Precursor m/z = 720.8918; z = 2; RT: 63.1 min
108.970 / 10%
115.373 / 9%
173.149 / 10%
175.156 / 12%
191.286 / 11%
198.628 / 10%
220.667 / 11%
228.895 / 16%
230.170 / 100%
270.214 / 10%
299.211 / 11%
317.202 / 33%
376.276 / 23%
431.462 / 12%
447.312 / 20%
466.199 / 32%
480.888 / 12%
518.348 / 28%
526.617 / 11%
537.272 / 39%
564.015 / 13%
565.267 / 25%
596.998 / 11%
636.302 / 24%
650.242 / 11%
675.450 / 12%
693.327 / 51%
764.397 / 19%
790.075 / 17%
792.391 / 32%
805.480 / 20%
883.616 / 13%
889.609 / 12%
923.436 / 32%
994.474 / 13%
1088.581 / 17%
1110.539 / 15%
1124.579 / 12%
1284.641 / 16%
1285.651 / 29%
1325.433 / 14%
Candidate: [+229.1629]-SC[+45.9877]VAGVMAAK[+229.1629] (firm)
Chemical formula: C55[13C]8H111N13[15N]2O16S3
Monoisotopic mass: 1439.7704 Da
Precursor error: -1.0 ppm
Intensity explained: 61%
Backbone bonds with an ion: 9 of 9
Protein match: Fibulin-2 (FBLN2, A0A5F9CZH3)
Taxon: Oryctolagus cuniculus
Order not shown by the fragments: none
Fragment ions:
230.170  tag ion
693.327  b5
537.272  a3
317.202  b1
792.391  b6
923.436  b7
466.199  b2
518.348  y3
565.267  b3
636.302  b4
376.276  y1
805.480  y6
447.312  y2
764.397  a6
994.474  b8
1124.579  y9

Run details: Organism: Oryctolagus cuniculus. Sample details: strain: New Zealand White; material: left ventricular myocardium; tmt channels: daunorubicin-treated and saline control, 3 animals each. Proteins were subjected to digestion with trypsin. Acquisition details: instrument Q Exactive, fragmentation HCD.